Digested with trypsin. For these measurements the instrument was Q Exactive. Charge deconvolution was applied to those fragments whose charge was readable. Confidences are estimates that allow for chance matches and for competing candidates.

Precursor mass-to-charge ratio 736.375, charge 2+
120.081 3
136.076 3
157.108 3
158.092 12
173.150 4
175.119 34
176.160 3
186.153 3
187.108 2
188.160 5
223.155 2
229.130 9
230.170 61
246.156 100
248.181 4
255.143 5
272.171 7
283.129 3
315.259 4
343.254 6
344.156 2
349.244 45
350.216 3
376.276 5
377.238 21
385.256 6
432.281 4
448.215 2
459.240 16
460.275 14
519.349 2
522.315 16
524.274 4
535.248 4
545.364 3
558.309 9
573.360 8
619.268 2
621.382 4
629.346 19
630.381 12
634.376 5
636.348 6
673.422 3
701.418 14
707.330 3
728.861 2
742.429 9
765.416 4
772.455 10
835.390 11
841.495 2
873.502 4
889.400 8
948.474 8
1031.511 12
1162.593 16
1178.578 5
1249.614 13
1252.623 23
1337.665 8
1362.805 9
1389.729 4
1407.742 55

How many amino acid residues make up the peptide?
Residue count: 12.

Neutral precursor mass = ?
Subtract 1.00728 from the m/z and multiply the result by 2: 1470.735 Da.

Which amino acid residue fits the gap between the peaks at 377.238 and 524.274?
The gap is 147.036, which matches methionine (M) with oxidation, residue mass 147.035.

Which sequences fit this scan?
(tmt)-FM(ox)LGAATSSDAR (confidence 0.99)

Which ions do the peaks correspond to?
175.119  y1 +R
246.156  y2 +A
448.215  y4 +SD
535.248  y5 +S
707.330  y7 +AT
835.390  y9 +GA
948.474  y10 +L
377.238  b1 +(tmt)-F
524.274  b2 +M(ox)
765.416  b5 +LGA
157.108  y1-H2O
158.092  y1-NH3
229.130  y2-NH3
344.156  y3-NH3
619.268  y6-NH3
1031.511  y11-CH4SO
460.275  b2-CH4SO
573.360  b3-CH4SO
630.381  b4-CH4SO
701.418  b5-CH4SO
772.455  b6-CH4SO
873.502  b7-CH4SO
1162.593  b10-CH4SO
349.244  a1
120.081  imm. F
230.170  tag ion

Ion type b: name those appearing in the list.
b1, b2 and b5.

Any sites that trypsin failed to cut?
Count: 0.

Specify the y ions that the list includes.
y1, y2, y4, y5, y7, y9 and y10.